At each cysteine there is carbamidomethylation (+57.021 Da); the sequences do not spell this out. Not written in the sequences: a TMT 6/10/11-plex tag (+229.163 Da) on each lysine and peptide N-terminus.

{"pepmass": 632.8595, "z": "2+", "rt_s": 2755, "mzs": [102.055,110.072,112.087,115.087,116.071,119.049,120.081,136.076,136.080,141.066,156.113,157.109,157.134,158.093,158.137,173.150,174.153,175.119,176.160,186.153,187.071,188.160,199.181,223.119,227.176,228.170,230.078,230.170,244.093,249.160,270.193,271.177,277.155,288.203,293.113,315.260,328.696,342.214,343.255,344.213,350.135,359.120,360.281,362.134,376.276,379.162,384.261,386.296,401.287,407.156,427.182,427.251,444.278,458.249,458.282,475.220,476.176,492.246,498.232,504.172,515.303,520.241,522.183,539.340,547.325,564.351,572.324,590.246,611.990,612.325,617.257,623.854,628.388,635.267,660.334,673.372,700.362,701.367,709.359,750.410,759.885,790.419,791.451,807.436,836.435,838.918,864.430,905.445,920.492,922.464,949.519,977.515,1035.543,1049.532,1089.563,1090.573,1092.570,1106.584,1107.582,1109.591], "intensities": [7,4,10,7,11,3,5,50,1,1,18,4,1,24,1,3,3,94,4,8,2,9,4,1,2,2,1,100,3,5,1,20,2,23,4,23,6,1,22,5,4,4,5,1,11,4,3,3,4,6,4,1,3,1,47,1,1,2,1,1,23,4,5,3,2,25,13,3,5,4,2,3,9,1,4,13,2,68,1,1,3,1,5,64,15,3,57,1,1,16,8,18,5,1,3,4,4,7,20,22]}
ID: IDGGQ(+0.98)YILR
How sure: near certain
Error: +1.5 ppm
Cleavages seen: 8 of 8
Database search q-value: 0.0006
From protein: Titin (Ttn, A2ASS6)
Protein positions: 25480-25488
Fragment annotation:
tag ion 230.170
y1 175.119
b5 701.367
y7 807.436
b6 864.430
imm. Y 136.076
b2 458.282
y4 564.351
y1-NH3 158.093
b3 515.303
y2 288.203
a1 315.260
b1 343.255
y2-NH3 271.177
b7 977.515
y8 922.464
a6 836.435
a5 673.372
b4 572.324
imm. R-NH3 112.087
a7 949.519
int. GGQ(+0.98)Y 407.156
int. YI-CO 249.160
int. Q(+0.98)Y 293.113
y1-H2O 157.109
int. IL-CO 199.181
int. DGGQ(+0.98) 359.120
int. GQ(+0.98)Y 350.135
y3 401.287
int. GGQ(+0.98) 244.093
y3-NH3 384.261
p-H2O++ 623.854
int. GQ(+0.98) 187.071
int. IL 227.176
int. YI 277.155
y4-NH3 547.325
y6 750.410
int. DGG 230.078
y8-NH3 905.445
y2-H2O 270.193

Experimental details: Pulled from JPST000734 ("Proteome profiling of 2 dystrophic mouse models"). Taxon: Mus musculus. Protease for the digest: trypsin. How were the spectra acquired? On Q Exactive, using HCD.